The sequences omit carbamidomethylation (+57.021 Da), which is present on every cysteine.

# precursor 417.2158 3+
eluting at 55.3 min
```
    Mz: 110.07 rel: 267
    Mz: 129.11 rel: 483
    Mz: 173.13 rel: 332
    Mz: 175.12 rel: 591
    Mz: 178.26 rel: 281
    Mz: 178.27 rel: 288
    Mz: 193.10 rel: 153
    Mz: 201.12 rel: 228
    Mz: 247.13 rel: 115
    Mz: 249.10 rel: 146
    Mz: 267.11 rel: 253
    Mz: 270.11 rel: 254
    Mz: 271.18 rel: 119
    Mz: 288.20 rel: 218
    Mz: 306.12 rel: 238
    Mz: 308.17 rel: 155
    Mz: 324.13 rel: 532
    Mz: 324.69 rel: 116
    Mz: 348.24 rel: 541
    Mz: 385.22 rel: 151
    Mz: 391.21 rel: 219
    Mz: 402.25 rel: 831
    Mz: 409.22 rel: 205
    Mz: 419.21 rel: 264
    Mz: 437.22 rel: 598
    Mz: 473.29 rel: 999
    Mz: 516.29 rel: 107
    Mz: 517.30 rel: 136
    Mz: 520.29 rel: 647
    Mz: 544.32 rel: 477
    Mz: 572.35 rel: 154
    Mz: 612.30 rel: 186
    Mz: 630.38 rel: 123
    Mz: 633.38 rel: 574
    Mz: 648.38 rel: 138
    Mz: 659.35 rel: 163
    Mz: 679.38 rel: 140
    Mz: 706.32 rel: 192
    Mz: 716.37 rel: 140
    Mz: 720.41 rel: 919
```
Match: EHGLPGDAANLR, probability 0.99
Calculated mass: 1248.6211 Da | Error: +3.6 ppm | Organism: Rhizobium etli | Order taken from the database: E1-H2
Ion assignments:
```
    Mz: 110.07 rel: 267 assignment: imm H
    Mz: 129.11 rel: 483 assignment: unassigned
    Mz: 173.13 rel: 332 assignment: unassigned
    Mz: 175.12 rel: 591 assignment: y1
    Mz: 178.26 rel: 281 assignment: unassigned
    Mz: 178.27 rel: 288 assignment: unassigned
    Mz: 193.10 rel: 153 assignment: unassigned
    Mz: 201.12 rel: 228 assignment: unassigned
    Mz: 247.13 rel: 115 assignment: unassigned
    Mz: 249.10 rel: 146 assignment: b2-H2O
    Mz: 267.11 rel: 253 assignment: b2
    Mz: 270.11 rel: 254 assignment: int PGD
    Mz: 271.18 rel: 119 assignment: y2-NH3
    Mz: 288.20 rel: 218 assignment: y2
    Mz: 306.12 rel: 238 assignment: b3-H2O
    Mz: 308.17 rel: 155 assignment: int HGL
    Mz: 324.13 rel: 532 assignment: b3
    Mz: 324.69 rel: 116 assignment: unassigned
    Mz: 348.24 rel: 541 assignment: unassigned
    Mz: 385.22 rel: 151 assignment: y3-NH3
    Mz: 391.21 rel: 219 assignment: unassigned
    Mz: 402.25 rel: 831 assignment: y3
    Mz: 409.22 rel: 205 assignment: a4
    Mz: 419.21 rel: 264 assignment: b4-H2O
    Mz: 437.22 rel: 598 assignment: b4
    Mz: 473.29 rel: 999 assignment: y4
    Mz: 516.29 rel: 107 assignment: unassigned
    Mz: 517.30 rel: 136 assignment: unassigned
    Mz: 520.29 rel: 647 assignment: unassigned
    Mz: 544.32 rel: 477 assignment: y5
    Mz: 572.35 rel: 154 assignment: unassigned
    Mz: 612.30 rel: 186 assignment: unassigned
    Mz: 630.38 rel: 123 assignment: unassigned
    Mz: 633.38 rel: 574 assignment: unassigned
    Mz: 648.38 rel: 138 assignment: unassigned
    Mz: 659.35 rel: 163 assignment: y6
    Mz: 679.38 rel: 140 assignment: unassigned
    Mz: 706.32 rel: 192 assignment: b7
    Mz: 716.37 rel: 140 assignment: y7
    Mz: 720.41 rel: 919 assignment: unassigned
```

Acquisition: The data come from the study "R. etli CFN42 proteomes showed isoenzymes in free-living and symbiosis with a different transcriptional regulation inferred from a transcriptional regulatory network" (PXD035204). Sample species: Rhizobium etli CFN 42. Recorded for this sample: strain: CFN42; material: bacteroids from root nodules; setting: symbiosis with Phaseolus vulgaris; time: 18 days post-inoculation. The protease here was trypsin. How were the spectra acquired? On LTQ, using HCD.